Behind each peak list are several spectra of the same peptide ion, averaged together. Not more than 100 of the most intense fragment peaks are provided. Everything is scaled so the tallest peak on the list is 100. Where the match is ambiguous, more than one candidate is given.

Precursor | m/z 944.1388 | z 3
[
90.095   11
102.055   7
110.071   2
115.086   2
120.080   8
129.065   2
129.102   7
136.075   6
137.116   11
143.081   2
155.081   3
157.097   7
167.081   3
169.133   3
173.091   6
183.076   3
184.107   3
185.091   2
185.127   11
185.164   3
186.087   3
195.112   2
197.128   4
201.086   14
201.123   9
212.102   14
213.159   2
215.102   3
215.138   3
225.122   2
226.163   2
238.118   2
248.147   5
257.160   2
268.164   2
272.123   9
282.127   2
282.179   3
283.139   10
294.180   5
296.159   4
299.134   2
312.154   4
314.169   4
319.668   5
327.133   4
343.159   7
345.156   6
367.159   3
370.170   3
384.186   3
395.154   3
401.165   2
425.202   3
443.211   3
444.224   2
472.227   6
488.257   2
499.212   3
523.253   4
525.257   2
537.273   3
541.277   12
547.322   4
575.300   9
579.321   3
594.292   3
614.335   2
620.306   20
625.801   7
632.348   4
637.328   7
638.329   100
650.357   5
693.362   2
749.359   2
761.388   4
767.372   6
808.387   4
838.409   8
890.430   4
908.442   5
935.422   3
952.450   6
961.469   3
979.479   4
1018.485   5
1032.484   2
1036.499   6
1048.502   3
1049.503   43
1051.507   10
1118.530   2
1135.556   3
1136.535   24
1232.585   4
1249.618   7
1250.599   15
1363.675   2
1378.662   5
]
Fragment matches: [(620.306, "y11++"), (201.086, "b2+ +EA"), (314.169, "b3+ +L"), (443.211, "b4+ +E"), (579.321, "b5+ +K[Label:13C(6)15N(2)]"), (650.357, "b6+ +A"), (908.442, "b8+ +EE"), (979.479, "b9+ +A"), (1036.499, "b10+ +G"), (1250.599, "b12+ +VD"), (625.801, "b12++"), (1363.675, "b13+ +L"), (183.076, "b2-H2O+"), (296.159, "b3-H2O+"), (425.202, "b4-H2O+"), (632.348, "b6-H2O+"), (761.388, "b7-H2O+"), (890.430, "b8-H2O+"), (961.469, "b9-H2O+"), (1018.485, "b10-H2O+"), (1118.530, "b11-NH3+"), (1232.585, "b12-H2O+"), (102.055, "a1+"), (173.091, "a2+"), (272.123, "internal GVD"), (283.139, "internal PNA"), (294.180, "internal PPV"), (299.134, "internal SPN"), (343.159, "internal AGVD"), (370.170, "internal SPNA"), (401.165, "internal AEEA")]
Shortlist: {"EALEK[Label:13C(6)15N(2)]AEEAGVDLVEISPNAEPPVC[Carbamidomethyl]R": "good"}
Modifications: a heavy SILAC label on K5 and carbamidomethylation on C25; Explained intensity: 28%; Bond coverage: 11 of 25; Source protein: Translation initiation factor IF-3 (infC, P0A707); Order not shown by the fragments: E1-A2, V11-D12, V14-E15, I16-R26

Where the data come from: Organism: Escherichia coli. The fragments were produced by HCD.